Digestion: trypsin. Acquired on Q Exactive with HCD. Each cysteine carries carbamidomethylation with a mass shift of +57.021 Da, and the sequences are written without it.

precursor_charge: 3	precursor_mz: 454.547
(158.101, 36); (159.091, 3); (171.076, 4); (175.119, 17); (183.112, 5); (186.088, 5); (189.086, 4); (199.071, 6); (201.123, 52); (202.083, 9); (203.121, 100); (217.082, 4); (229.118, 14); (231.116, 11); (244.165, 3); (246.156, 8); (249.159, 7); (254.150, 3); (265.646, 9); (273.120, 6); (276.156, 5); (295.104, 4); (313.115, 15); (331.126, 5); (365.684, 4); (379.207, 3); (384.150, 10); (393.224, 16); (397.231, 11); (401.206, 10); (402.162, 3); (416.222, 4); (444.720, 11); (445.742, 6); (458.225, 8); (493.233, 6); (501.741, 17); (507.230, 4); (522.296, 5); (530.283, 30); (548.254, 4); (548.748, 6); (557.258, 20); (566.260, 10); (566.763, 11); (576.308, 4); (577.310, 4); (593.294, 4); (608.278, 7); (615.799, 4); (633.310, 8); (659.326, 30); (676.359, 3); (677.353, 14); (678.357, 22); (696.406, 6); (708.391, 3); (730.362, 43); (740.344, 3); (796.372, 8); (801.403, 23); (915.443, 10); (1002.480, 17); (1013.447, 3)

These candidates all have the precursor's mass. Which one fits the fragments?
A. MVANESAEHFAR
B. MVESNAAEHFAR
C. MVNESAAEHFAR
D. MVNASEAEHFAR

Answer: B

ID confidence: high
What each peak is: y1 (175.119); internal NA (186.088); internal ES-CO (189.086); internal ES-H2O (199.071); internal VE-CO (201.123); internal SN (202.083); a2 (203.121); internal ES (217.082); internal VE (229.118); b2 (231.116); y2 (246.156); y4++ (265.646); internal SNA (273.120); internal ESN-H2O (313.115); internal ESN (331.126); y6++ (365.684); y3 (393.224); y7++ (401.206); internal ESNA (402.162); y8++ (458.225); y9-NH3++ (493.233); y9++ (501.741); y4 (530.283); y10-H2O++ (557.258); y10++ (566.260); y10++ isotope (566.763); y11++ (615.799); y5 (659.326); y6 (730.362); y7 (801.403); y8 (915.443); y9 (1002.480)